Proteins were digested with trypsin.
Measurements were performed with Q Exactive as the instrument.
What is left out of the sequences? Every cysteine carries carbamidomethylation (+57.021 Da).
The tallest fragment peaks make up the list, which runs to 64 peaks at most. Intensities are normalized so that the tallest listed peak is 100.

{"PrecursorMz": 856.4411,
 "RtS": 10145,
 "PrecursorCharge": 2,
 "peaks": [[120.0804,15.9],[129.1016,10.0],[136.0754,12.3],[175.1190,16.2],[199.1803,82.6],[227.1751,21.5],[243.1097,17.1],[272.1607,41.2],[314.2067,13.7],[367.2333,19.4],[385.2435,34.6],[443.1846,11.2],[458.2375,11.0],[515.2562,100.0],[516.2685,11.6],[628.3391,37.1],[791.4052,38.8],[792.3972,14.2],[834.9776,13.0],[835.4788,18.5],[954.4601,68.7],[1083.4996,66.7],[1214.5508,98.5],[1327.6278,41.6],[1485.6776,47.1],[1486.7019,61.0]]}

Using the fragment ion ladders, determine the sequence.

Precursor at m/z 856.4411 and 2+, hence neutral mass 1710.868 Da.

y series read C-terminus first; origin at water plus a proton (19.018):
y1 175.1190: +156.1012 = R
y? 458.2375: +283.1185 = a gap that fits P + W (order open)
y? 515.2562: +57.0187 = G
y? 628.3391: +113.0829 = L/I
y? 791.4052: +163.0661 = Y
y? 954.4601: +163.0549 = Y
y? 1083.4996: +129.0395 = E
y? 1214.5508: +131.0512 = M
y? 1327.6278: +113.0770 = L/I
y? 1485.6776: +158.0498 = a gap that fits A + S, or G + T (order open)
From the last y ion to the intact peptide (MH+): 226.20 = an unread stretch

b series | from N-terminus | start H+ (1.007):
b2 227.1751: +226.1678 = possibly L/I + L/I
b3 314.2067: +87.0316 = S
b4 385.2435: +71.0368 = A

So far the sequence reads [226.1678 Da]SALMEYYLG[283.1185 Da]R, with masses in place of the unread parts. Each L may be isoleucine.

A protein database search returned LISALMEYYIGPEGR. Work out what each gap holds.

The gap of 226.1678 is LI, calculated 226.168.
The gap of 283.1185 is PEG, calculated 283.117.
Whole peptide: calculated 1710.865 Da, measured 1710.868.

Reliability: 99%
Fragment annotation: 515.2562: y5, 1214.5508: y10, 199.1803: a2, 954.4601: y8, 1083.4996: y9, 1485.6776: y13, 1327.6278: y11, 272.1607: int(ISA), 791.4052: y7, 628.3391: y6, 385.2435: b4, 227.1751: b2, 367.2333: b4-H2O, 175.1190: y1, 314.2067: b3, 136.0754: Y immonium, 458.2375: y4